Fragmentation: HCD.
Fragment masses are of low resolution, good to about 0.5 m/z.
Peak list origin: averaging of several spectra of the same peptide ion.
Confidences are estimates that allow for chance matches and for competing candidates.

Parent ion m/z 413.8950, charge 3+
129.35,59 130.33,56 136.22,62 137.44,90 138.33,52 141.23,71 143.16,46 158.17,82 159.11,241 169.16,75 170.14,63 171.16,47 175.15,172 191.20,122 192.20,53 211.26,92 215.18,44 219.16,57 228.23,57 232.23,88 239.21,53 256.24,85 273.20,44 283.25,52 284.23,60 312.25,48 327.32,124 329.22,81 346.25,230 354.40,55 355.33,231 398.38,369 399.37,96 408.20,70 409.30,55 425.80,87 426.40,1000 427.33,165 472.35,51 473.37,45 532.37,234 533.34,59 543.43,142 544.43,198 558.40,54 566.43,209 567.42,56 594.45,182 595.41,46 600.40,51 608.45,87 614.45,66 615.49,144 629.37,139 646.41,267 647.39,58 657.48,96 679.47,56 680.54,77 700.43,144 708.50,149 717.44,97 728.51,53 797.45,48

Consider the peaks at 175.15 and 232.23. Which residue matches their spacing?
The gap equals 57.08 and corresponds to glycine (G), which has a residue mass of 57.02.

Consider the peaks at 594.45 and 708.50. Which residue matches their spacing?
The distance between the peaks is 114.05, which fits the residue mass of asparagine (N), 114.04.

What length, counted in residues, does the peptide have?
It contains 11 residues.

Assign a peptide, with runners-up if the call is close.
RVVAPANWNGR (99%)

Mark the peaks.
y1-17 (158.17), imm(W) (159.11), y1 (175.15), y2-17 (215.18), a2 (228.23), y2 (232.23), b2-17 (239.21), b2 (256.24), a3 (327.32), y3-17 (329.22), y3 (346.25), b3 (355.33), a4 (398.38), b4 (426.40), b4 13C (427.33), y4 (532.37), b6 (594.45), b6 13C (595.41), y5-17 (629.37), y5 (646.41), y5 13C (647.39), y6-17 (700.43), b7 (708.50), y6 (717.44), y7-17 (797.45)